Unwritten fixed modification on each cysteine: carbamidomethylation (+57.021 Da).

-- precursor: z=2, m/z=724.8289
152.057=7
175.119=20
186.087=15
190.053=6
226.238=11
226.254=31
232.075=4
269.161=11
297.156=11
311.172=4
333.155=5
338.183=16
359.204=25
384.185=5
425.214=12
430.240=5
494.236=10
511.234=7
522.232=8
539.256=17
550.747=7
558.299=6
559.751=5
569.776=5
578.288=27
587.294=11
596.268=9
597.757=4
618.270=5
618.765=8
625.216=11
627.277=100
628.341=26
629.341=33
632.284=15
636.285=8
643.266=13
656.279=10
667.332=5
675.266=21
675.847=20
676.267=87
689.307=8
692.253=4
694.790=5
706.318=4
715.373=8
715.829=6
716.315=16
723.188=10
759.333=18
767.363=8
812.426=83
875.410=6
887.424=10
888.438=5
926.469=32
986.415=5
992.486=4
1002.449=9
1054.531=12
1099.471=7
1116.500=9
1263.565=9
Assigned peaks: 175.12 -> y1 +R, 359.20 -> y3 +PS, 430.24 -> y4 +A, 628.34 -> y6 +PT, 715.37 -> y7 +S, 812.43 -> y8 +P, 926.47 -> y9 +N, 1054.53 -> y10 +Q, 297.16 -> b4-H3PO4, 425.21 -> b5-H3PO4, 539.26 -> b6-H3PO4, 992.49 -> b11-H3PO4, 675.85 -> parent-H3PO4²⁺, 715.83 -> parent-H2O²⁺, 716.32 -> parent-NH3²⁺
Sequence: GGS[Phospho]LQNPSPTAPSR
Reliability: 0.99
Mods: phosphorylation on S3; Chemical formula: C56H94N19O24P; Calculated monoisotopic mass: 1447.6457 Da; Mass error: -1.7 ppm; Share of listed intensity explained: 31%; Neutral mass: 1447.643 Da; Order not fixed by the main ion series: G1-L4, P9-T10, P12-S13
Probable co-eluting peptide: ANFNDKYEEYR (2+, m/z 724.83): 186.09 -> b2, 333.16 -> b3, 338.18 -> y2, 596.27 -> y4, 759.33 -> y5, 887.42 -> y6, 1002.45 -> y7, 1116.50 -> y8, 1263.57 -> y9

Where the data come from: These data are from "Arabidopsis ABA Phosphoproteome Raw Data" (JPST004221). In terms of species, the sample is from Arabidopsis thaliana. Recorded for this sample: strain: Col-0; genotype: wild type; material: shoot; treatment: abscisic acid (ABA); dose: 50 µM; time: 90 min; extract: phosphopeptide enrichment (HAMMOC). Digested with trypsin. MS instrument: Q Exactive | fragmentation: HCD.